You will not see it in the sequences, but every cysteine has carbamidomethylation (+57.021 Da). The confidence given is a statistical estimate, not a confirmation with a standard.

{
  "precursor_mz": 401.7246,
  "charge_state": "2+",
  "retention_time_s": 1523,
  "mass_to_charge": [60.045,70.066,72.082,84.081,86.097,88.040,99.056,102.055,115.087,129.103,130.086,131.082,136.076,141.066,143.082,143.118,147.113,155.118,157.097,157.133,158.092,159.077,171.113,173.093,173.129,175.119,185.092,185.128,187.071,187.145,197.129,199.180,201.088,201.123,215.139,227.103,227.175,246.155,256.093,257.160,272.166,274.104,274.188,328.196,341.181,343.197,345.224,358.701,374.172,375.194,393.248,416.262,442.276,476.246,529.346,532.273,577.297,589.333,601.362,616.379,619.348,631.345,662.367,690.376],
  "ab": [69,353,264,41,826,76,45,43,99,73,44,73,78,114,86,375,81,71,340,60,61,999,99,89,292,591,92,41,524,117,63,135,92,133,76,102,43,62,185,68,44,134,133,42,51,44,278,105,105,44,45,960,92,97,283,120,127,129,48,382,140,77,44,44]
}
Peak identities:
- y1 +R, 175.12
- y2 +V, 274.19
- y3 +A, 345.22
- y4 +A, 416.26
- y5 +L, 529.35
- y6 +S, 616.38
- b2 +DA, 187.07
- b3 +S, 274.10
- y1-NH3, 158.09
- y2-NH3, 257.16
- y3-NH3, 328.20
- b3-H2O, 256.09
- a1, 88.04
- a2, 159.08
- internal-AA-CO, 115.09
- internal-AA, 143.08
- internal-AV-CO, 143.12
- internal-LA-CO, 157.13
- internal-AV, 171.11
- internal-SL-CO, 173.13
- internal-LA, 185.13
- internal-SL, 201.12
- internal-ASLA, 343.20
- imm S, 60.05
- imm V, 72.08
- imm L/I, 86.10
Proposed sequence: DASLAAVR
Probability: 99%
Close rivals: none in contention
Monoisotopic mass: 801.4345 Da
Share of listed intensity explained: 67%
Bond coverage: 6 of 7
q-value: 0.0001
Protein match: Oxidoreductase putative phenylacetaldehyde reductase and alcohol dehydrogenase domains (FRAAL2487, Q0RMW0)
Residues: 214-221
Organism: Frankia alni
Precursor neutral mass: 801.435 Da

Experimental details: organism=Frankia alni ACN14a. Recorded for this sample: strain: ACN14a. Protein cleavage by trypsin. Which instrument? Q Exactive.